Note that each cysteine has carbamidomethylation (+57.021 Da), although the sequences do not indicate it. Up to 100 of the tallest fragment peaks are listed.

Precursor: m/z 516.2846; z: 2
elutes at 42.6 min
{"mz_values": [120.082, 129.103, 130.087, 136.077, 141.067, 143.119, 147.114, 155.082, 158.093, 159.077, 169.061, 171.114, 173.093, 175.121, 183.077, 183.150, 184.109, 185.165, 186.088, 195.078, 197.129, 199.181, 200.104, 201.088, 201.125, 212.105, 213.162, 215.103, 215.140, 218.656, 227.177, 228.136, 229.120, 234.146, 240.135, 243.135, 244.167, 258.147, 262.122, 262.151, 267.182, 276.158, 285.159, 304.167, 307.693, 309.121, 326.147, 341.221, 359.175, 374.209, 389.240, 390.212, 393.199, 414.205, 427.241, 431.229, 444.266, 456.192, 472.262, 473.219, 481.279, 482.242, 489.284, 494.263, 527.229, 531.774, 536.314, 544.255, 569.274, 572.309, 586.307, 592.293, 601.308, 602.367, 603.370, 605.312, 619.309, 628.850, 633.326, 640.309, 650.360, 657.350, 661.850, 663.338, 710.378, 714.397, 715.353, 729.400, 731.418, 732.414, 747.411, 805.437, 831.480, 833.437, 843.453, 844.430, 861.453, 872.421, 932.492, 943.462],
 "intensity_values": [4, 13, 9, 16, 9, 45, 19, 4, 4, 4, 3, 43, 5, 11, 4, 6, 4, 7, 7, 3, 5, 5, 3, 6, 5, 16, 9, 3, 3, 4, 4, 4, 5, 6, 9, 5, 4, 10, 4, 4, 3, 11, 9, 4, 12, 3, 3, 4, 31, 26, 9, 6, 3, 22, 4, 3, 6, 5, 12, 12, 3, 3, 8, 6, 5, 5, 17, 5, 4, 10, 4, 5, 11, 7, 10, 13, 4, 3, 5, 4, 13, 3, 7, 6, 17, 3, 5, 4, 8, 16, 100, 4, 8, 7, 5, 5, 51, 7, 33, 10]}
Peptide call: VANPNFIEK, confident
Mods: none
Elemental formula: C47H74N12O14
Precursor mass error: +9.6 ppm
Bond coverage: 8 of 8
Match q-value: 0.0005
Ion assignments: y6+ at 747.411, y7+ at 861.453, a2+ at 143.119, b2+ at 171.114, y8+ at 932.492, int(PNF) at 359.175, y6++ at 374.209, y1+ at 147.114, y4+ at 536.314, int(NP) at 212.105, y1-H2O+ at 129.103, y5+ at 650.360, int(PNFI) at 472.262, int(NPNF) at 473.219, y2+ at 276.158, y2-H2O+ at 258.147, y3+ at 389.240, y1-NH3+ at 130.087, b3+ at 285.159, int(AN) at 186.088, int(IE) at 243.135, y7-NH3+ at 844.430, y5-NH3+ at 633.326, y6-H2O+ at 729.400, F immonium at 120.082, int(NF) at 262.122, int(NP-CO) at 184.109, int(AN-CO) at 158.093, y7++ at 431.229, int(NPN) at 326.147, int(IE-CO) at 215.140

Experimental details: Digestion: trypsin. Acquisition: HCD on Orbitrap Fusion Lumos.